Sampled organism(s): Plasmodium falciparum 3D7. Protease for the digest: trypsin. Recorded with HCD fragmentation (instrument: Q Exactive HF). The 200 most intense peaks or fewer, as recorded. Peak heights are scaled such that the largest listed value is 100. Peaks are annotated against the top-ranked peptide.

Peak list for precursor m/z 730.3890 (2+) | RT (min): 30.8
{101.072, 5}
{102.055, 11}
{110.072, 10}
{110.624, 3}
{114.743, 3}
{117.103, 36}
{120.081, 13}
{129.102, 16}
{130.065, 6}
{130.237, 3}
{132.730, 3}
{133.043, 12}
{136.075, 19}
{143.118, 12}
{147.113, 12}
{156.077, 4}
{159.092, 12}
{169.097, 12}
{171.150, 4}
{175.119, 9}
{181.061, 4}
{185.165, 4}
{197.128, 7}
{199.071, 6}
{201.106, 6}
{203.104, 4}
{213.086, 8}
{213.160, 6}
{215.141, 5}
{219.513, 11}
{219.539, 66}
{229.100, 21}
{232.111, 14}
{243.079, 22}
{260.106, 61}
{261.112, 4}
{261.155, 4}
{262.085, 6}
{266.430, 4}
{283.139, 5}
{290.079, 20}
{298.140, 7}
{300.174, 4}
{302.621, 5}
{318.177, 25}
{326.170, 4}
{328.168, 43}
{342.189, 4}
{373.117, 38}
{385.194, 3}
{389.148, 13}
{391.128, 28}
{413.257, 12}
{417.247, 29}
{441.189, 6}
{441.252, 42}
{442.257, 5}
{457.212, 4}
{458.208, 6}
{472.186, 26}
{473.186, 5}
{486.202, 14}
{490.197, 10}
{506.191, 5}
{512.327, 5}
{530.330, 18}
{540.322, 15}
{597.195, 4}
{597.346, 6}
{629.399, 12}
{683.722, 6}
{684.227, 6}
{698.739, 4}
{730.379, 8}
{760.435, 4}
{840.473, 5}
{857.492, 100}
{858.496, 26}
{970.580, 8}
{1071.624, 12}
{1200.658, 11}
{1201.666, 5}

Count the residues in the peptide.
13 amino acid residues.

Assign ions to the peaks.
102.055 (immonium E), 129.102 (y1-H2O), 133.043 (immonium C(cam)), 147.113 (y1), 232.111 (a2), 260.106 (b2), 261.112 (b2 iso1), 261.155 (y2), 318.177 (y3), 328.168 (internal-PMV), 373.117 (internal-C(cam)ET-H2O), 389.148 (b3), 391.128 (internal-C(cam)ET), 417.247 (y4), 441.252 (internal-IPMV), 442.257 (internal-IPMV iso1), 472.186 (b4-H2O), 473.186 (b4-H2O iso1), 490.197 (b4), 530.330 (y5), 540.322 (internal-PMVLV), 597.346 (internal-PMVLVG), 629.399 (y6), 760.435 (y7), 857.492 (y8), 858.496 (y8 iso1), 970.580 (y9), 1071.624 (y10), 1200.658 (y11), 1201.666 (y11 iso1)

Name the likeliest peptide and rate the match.
* VC(cam)ETIPMVLVGNK (prob. 99%)